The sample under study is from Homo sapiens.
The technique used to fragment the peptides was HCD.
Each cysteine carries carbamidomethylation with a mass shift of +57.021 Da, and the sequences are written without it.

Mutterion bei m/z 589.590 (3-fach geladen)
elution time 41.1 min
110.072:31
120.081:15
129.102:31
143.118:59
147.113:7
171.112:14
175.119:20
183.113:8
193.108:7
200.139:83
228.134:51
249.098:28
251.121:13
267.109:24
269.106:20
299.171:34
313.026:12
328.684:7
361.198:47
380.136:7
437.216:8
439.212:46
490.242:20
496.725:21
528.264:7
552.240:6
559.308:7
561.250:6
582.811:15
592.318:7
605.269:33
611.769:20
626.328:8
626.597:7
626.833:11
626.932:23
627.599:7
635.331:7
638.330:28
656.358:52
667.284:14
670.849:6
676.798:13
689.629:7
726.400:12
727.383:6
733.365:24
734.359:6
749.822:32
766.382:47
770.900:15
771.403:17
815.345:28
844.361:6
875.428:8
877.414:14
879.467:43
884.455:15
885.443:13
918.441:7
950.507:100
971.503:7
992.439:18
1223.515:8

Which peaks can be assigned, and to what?
175.119: y1 +R, 361.198: y2 +W, 490.242: y3 +E, 605.269: y4 +D, 733.365: y5 +K, 877.414: y7 +GS, 439.212: y7^2, 992.439: y8 +D, 496.725: y8^2, 561.250: y9^2 +E, 611.769: y10^2 +T, 749.822: y12^2 +FE, 815.345: y13^2 +M, 269.106: b2 +HM, 552.240: y9-H2O^2, 667.284: y11-H2O^2, 110.072: H immonium, 120.081: F immonium

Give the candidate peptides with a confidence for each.
HMFETEDGSKDEWR
Conf.: strong

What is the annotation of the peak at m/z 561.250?
The peak at m/z 561.250 belongs to y9^2, i.e. the last 9 residues (EDGSKDEWR), charge 2+.

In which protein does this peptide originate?
Spindlin-1 (SPIN1, Q9Y657), residues 139 to 152.

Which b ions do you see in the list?
b2.